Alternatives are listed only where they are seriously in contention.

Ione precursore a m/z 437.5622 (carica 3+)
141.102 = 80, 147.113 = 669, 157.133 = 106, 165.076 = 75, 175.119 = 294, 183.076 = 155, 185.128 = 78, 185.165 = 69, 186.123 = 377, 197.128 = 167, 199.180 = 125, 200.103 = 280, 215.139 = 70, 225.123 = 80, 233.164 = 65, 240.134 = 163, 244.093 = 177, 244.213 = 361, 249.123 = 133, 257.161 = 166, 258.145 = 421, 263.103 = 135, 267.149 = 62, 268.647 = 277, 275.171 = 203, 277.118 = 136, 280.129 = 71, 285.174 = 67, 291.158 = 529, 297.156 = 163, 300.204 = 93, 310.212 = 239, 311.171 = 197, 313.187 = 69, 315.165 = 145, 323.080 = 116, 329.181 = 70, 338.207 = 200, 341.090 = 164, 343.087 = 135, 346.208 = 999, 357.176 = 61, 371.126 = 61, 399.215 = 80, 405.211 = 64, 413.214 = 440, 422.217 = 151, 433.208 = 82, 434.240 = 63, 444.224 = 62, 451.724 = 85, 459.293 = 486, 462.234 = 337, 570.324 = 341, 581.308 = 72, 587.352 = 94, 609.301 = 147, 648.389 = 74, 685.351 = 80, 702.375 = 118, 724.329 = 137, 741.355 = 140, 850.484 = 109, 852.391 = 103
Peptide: GKEFFDQIAQK - high
Modifications: none; Explained intensity: 56%; Bonds covered: 9 of 10; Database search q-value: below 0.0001; Precursor neutral mass: 1309.665 Da
Ion assignments: 346.208 [y3], 147.113 [y1], 459.293 [y4], 258.145 [y2-17], 186.123 [b2], 570.324 [y5-17], 462.234 [b4], 200.103 [internal AQ], 275.171 [y2], 244.093 [internal DQ], 257.161 [y2-18], 297.156 [b3-18], 609.301 [b5], 315.165 [b3], 724.329 [b6], 277.118 [internal EF], 263.103 [internal FD], 249.123 [internal EF-28], 702.375 [y6], 157.133 [internal IA-28], 852.391 [b7], 587.352 [y5], 685.351 [y6-17], 185.128 [internal IA], 581.308 [a5], 329.181 [y3-17], 313.187 [internal QIA], 405.211 [internal KEF], 434.240 [a4], 444.224 [b4-18], 357.176 [internal DQI]

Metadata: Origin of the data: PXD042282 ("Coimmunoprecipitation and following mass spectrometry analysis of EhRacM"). The sample was obtained from Entamoeba histolytica HM-1:IMSS. Recorded for this sample: strain: HM-1:IMSS; material: trophozoites; genotype: HA-EhRacM overexpression; treatment: DSP crosslinking; medium: BIS medium; extract: anti-HA co-immunoprecipitation eluate. Cleaved with trypsin. The mass spectrometer was Orbitrap Fusion Lumos.